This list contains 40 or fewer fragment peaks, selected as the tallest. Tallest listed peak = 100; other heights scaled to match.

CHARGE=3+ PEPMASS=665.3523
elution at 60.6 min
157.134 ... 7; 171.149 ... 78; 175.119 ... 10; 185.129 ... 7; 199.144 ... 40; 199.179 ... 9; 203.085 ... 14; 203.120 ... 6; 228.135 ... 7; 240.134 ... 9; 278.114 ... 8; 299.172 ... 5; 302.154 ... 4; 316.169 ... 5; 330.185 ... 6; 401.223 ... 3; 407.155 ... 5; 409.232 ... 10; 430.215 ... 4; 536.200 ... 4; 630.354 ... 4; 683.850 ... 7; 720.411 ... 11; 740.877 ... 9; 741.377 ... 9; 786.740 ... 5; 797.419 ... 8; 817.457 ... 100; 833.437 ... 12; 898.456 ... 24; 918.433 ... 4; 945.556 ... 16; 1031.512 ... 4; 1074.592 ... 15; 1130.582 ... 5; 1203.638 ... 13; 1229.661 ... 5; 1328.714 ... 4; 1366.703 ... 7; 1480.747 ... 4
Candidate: VVMALNYEEKPPYATLR (prob. 0.99)
Formula: C91H144N22O26S | Monoisotopic mass: 1993.0343 Da | Bonds covered: 11 of 16 | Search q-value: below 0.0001 | Species: Mus musculus | Neutral mass: 1993.035 Da
Assignments:
157.134	internal AL-CO
171.149	a(2)
175.119	y(1)
185.129	internal AL
199.144	b(2)
203.085	internal MA
228.135	internal LN
278.114	internal NY
299.172	internal ALN
302.154	internal VMA
316.169	internal MAL
330.185	b(3)
401.223	b(4)
407.155	internal NYE
409.232	y(7)^2
430.215	internal MALN
536.200	internal NYEE
683.850	y(11)^2
720.411	y(6)
740.877	y(12)^2
741.377	y(12)^2 M+1
797.419	y(13)^2
817.457	y(7)
898.456	y(15)^2
945.556	y(8)
1074.592	y(9)
1203.638	y(10)
1366.703	y(11)
1480.747	y(12)

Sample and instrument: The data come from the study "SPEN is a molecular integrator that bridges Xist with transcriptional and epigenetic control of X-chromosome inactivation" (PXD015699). Taxonomy: Mus musculus. Sample conditions: material: nuclear extract; extract: GFP-trap immunoprecipitate. The peptides come from proteins digested with trypsin. Instrument and fragmentation method: Q Exactive HF-X, HCD.